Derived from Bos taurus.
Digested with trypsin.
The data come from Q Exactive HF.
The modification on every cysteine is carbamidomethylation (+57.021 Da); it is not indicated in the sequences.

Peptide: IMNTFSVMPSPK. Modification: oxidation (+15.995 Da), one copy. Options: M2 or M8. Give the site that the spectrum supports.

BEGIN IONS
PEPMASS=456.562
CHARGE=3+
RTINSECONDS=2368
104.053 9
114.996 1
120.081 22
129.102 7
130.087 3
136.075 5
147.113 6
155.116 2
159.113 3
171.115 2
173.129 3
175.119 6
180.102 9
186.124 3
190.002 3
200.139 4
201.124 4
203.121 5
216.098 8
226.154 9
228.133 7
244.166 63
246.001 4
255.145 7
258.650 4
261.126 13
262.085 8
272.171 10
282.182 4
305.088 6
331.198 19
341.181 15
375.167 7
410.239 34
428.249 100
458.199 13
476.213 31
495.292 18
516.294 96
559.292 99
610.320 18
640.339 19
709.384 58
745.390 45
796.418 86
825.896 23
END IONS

IM(ox)NTFSVMPSPK, with M2 as the site. When tested against b4 at 476.213, y5 at 559.292 and y7 at 745.390, the placement at M2 holds and the placement at M8 does not.

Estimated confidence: high
Identified fragments: 104.05 imm M, 120.08 imm F, 129.10 y1-H2O, 130.09 y1-NH3, 147.11 y1, 216.10 internal-NT, 226.15 y2-H2O, 244.17 y2, 261.13 b2, 262.09 internal-M(ox)N, 331.20 y3, 375.17 b3, 410.24 y4-H2O, 428.25 y4, 476.21 b4, 559.29 y5, 745.39 y7